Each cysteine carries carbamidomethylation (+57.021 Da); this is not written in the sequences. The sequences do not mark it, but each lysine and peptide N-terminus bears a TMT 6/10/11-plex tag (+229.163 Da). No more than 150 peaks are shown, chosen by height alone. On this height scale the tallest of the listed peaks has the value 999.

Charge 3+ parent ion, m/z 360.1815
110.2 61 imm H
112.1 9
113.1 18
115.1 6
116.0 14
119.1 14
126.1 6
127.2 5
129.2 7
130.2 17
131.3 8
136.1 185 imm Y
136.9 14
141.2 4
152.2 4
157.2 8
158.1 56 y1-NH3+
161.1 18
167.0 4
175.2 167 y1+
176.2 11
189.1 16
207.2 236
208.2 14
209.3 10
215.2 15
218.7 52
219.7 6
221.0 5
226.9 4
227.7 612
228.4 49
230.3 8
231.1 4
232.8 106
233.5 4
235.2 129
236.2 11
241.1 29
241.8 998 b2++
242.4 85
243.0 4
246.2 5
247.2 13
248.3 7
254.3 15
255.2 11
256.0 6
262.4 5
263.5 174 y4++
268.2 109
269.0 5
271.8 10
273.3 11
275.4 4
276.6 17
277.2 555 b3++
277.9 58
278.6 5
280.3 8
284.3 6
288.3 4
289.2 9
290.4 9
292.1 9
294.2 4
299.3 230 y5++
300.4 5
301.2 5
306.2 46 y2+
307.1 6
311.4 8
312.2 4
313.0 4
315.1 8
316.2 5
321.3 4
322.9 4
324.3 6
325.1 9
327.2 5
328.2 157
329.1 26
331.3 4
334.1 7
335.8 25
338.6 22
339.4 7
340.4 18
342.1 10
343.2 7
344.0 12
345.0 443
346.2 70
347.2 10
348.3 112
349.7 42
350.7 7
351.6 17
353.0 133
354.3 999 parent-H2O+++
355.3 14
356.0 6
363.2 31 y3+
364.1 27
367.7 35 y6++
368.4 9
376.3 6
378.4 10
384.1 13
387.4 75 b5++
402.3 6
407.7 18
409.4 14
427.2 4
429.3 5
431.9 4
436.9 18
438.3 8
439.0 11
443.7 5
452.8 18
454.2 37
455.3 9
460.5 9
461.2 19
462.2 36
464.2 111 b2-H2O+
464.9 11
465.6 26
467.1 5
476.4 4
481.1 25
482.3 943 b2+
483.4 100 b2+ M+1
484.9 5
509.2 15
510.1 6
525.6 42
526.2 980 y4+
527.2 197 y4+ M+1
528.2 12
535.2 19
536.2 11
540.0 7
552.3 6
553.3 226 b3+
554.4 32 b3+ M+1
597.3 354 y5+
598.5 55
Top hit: DHAYGMR - 99%
Error: -0.2 ppm | Share of listed intensity explained: 64% | Precursor neutral mass: 1077.523 Da

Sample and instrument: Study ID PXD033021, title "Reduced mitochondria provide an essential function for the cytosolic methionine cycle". The sample material stems from Paratrimastix pyriformis. The sample: material: cells; tmt channels: differential centrifugation subcellular fractions (LOPIT). Peptides were generated by digestion with trypsin. Spectra were recorded on Orbitrap Fusion using CID fragmentation. Expect fragment mass errors of up to 0.5 m/z.